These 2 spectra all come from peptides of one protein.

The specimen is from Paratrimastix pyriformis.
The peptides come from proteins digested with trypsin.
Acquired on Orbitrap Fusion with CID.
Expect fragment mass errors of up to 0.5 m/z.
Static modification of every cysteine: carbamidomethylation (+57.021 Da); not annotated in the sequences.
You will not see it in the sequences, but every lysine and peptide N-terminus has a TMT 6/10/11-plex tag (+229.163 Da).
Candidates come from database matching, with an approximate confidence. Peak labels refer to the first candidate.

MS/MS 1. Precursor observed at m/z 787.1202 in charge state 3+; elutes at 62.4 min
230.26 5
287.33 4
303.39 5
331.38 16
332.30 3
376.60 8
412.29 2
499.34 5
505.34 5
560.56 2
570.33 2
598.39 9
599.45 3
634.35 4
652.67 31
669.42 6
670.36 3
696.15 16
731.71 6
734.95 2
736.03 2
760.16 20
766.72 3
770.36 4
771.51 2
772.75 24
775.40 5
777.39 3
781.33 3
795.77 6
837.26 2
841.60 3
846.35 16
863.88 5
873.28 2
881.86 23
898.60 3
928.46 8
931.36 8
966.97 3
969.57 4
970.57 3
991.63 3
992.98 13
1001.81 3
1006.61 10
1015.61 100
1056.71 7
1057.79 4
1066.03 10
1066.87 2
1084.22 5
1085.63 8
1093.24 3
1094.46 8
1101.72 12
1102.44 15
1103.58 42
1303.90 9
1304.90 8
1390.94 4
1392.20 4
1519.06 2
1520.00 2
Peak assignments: [(505.34, "y2 +EK"), (634.35, "y3 +E"), (991.63, "y4 +K"), (560.56, "y5(2+) +Q"), (1303.90, "y7 +PS"), (652.67, "y7(2+)"), (1390.94, "y8 +S"), (696.15, "y8(2+)"), (731.71, "y9(2+) +A"), (1519.06, "y10 +G"), (760.16, "y10(2+)"), (795.77, "y11(2+) +A"), (846.35, "y12(2+) +T"), (881.86, "y13(2+) +A"), (931.36, "y14(2+) +V"), (331.38, "b1 +T"), (499.34, "b3 +PA"), (598.39, "b4 +V"), (669.42, "b5 +A"), (841.60, "b7 +TA"), (898.60, "b8 +G"), (969.57, "b9 +A"), (1056.71, "b10 +S"), (928.46, "b15(2+)"), (992.98, "b16(2+) +E"), (1101.72, "y5-H2O"), (303.39, "a1"), (599.45, "b4 isotope"), (970.57, "b9 isotope"), (1057.79, "b10 isotope"), (1304.90, "y7 isotope"), (1520.00, "y10 isotope")]
Interpretation: TPAVATAGASPSQKEEK (prob. 99%)

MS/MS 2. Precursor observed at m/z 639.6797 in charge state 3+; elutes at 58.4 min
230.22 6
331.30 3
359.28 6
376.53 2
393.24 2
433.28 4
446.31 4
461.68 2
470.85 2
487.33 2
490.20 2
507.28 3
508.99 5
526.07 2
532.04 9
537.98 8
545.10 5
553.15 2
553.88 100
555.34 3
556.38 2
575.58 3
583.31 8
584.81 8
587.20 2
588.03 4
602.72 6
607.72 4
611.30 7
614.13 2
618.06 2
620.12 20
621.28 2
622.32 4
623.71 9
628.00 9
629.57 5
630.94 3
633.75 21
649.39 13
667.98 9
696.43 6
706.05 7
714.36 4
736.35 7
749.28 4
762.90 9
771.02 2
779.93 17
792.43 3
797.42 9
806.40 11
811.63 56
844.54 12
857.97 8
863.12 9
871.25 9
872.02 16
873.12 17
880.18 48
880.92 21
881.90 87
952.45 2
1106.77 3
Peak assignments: [(393.24, "y3 +SMR"), (507.28, "y4 +N"), (620.12, "y5 +I"), (749.28, "y6 +E"), (1106.77, "y7 +K"), (553.88, "y7(2+)"), (611.30, "y8(2+) +D"), (667.98, "y9(2+) +L"), (736.35, "y10(2+) +H"), (779.93, "y11(2+) +S"), (359.28, "b1 +E"), (446.31, "b2 +S"), (583.31, "b3 +H"), (696.43, "b4 +L"), (811.63, "b5 +D"), (584.81, "b6(2+) +K"), (649.39, "b7(2+) +E"), (706.05, "b8(2+) +I"), (762.90, "b9(2+) +N"), (806.40, "b10(2+) +S"), (872.02, "b11(2+) +M"), (797.42, "b10-H2O(2+)"), (863.12, "b11-H2O(2+)"), (331.30, "a1"), (555.34, "a3"), (633.75, "prec-H2O(3+)"), (621.28, "y5 isotope")]
Interpretation: ESHLDKEINSMR (prob. 99%)

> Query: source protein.
Cytosolic iron-sulfur protein assembly protein CIAO1 homolog (PAPYR_1294, A0ABQ8USK4).

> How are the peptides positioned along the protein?
TPAVATAGASPSQKEEK (377-393), ESHLDKEINSMR (616-627).

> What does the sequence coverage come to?
Coverage by residue: 29 of 948 (3%).